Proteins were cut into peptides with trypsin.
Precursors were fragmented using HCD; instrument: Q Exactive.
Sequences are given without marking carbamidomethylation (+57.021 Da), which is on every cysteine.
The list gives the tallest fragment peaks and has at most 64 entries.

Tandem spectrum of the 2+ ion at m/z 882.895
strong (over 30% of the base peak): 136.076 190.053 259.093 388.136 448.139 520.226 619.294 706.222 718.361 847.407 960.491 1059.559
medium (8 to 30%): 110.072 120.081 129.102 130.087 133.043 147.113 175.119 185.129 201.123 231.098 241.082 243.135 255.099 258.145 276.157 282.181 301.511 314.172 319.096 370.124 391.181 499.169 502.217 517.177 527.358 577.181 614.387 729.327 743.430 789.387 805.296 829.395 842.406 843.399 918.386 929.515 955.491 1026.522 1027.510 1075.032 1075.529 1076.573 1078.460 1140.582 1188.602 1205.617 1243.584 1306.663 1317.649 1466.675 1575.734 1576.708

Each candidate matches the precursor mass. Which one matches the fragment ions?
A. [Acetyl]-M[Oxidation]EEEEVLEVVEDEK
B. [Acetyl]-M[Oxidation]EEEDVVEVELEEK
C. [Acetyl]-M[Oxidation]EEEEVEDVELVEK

Answer: A, [Acetyl]-M[Oxidation]EEEEVLEVVEDEK. Counting the matched b and y ions gives 19 for A, 9 for B and 13 for C.

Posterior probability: 90%
Assigned peaks: 129.10 -> y1-H2O+; 130.09 -> y1-NH3+; 147.11 -> y1+; 190.05 -> b1+; 231.10 -> int(EE-CO); 241.08 -> int(EE-H2O); 243.14 -> int(LE); 255.10 -> b2-CH4SO+; 258.15 -> y2-H2O+; 259.09 -> int(EE); 276.16 -> y2+; 319.10 -> b2+; 370.12 -> int(EEE-H2O); 388.14 -> int(EEE); 391.18 -> y3+; 448.14 -> b3+; 502.22 -> y4-H2O+; 517.18 -> int(EEEE); 520.23 -> y4+; 577.18 -> b4+; 619.29 -> y5+; 706.22 -> b5+; 718.36 -> y6+; 805.30 -> b6+; 829.40 -> y7-H2O+; 847.41 -> y7+; 918.39 -> b7+; 960.49 -> y8+; 1059.56 -> y9+; 1188.60 -> y10+; 1317.65 -> y11+; 1575.73 -> y13+
Further peaks fit a co-eluting peptide: LSVCTEFWESPAVIK, charge 2, m/z 883.44; its peaks: 201.12 -> b2+; 527.36 -> y5+; 614.39 -> y6+; 743.43 -> y7+; 929.52 -> y8+; 1076.57 -> y9+; 1205.62 -> y10+; 1306.66 -> y11+